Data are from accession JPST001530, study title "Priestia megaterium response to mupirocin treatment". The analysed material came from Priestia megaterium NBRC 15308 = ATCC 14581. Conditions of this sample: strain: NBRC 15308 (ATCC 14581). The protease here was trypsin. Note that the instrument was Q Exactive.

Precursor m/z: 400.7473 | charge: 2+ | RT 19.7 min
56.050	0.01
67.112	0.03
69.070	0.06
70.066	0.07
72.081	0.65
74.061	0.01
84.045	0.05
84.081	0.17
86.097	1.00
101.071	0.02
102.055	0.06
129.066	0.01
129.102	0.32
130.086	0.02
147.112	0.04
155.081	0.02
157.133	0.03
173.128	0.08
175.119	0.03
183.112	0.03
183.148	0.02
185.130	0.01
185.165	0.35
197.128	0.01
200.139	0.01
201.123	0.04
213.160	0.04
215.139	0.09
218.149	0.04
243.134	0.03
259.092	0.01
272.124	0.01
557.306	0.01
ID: VLEAAVAK [90%]
Mods: none | Formula: C36H65N9O11 | Calculated mass: 799.4804 Da | Explained intensity: 86% | Cleavages seen: 3 of 7 | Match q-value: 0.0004 | Protein match: Isocitrate dehydrogenase [NADP] (icd, A0A0B6AZU0) | Position in protein: 41-48 | Organism: Priestia megaterium | Precursor neutral mass: 799.480 Da
Ions assigned: imm V 72.08, imm E-H2O 84.05, imm K-NH3 84.08, imm L/I 86.10, imm E 102.06, y1-H2O+ 129.10, y1-NH3+ 130.09, y1+ 147.11, a2+ 185.17, y2-H2O+ 200.14, y2-NH3+ 201.12, b2+ 213.16, LE-CO internal 215.14, y2+ 218.15, LE internal 243.13, EAA internal 272.12